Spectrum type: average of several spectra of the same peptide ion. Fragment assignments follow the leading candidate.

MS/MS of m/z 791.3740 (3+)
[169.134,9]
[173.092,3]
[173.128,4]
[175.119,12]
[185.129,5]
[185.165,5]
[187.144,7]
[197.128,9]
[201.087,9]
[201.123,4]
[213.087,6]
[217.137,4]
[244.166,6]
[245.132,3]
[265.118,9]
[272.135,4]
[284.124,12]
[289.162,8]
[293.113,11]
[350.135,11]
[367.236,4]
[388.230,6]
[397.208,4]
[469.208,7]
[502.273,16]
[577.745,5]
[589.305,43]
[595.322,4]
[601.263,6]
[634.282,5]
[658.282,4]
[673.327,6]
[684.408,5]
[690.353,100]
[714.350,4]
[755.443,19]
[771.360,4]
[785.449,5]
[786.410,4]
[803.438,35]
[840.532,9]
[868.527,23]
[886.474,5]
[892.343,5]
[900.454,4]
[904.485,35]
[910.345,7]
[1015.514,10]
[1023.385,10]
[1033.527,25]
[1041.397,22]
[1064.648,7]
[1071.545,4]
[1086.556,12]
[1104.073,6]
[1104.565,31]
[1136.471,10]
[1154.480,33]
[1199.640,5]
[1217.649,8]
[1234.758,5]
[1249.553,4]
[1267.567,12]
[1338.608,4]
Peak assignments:
b11: 1154.48
b10: 1041.40
b12: 1267.57
y1: 175.12
b3: 350.14
b2: 293.11
b11-H2O: 1136.47
b10-H2O: 1023.39
a2: 265.12
y2: 289.16
y3: 388.23
y6-H2O: 673.33
internal PN[Deamidated]GSMI: 601.26
b9-H2O: 892.34
y2-NH3: 272.14
y7-H2O: 786.41
b12-H2O: 1249.55
b13: 1338.61
Peptide: YEGFGPN[Deamidated]GSMIIAETLTSN[Deamidated]VNR
Confidence: highly likely, 90%
Modified residues: deamidation on N7 and deamidation on N19
Elemental formula: C102H158N26O37S
Theoretical neutral mass: 2371.1002 Da
Explained intensity: 25%
From protein: Probable transcriptional regulatory protein YeeN (yeeN, P0A8A2)
Order not fixed by the main ion series: Y1-E2, F4-M10, E14-N19

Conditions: Sample species: Escherichia coli. Fragmentation = HCD.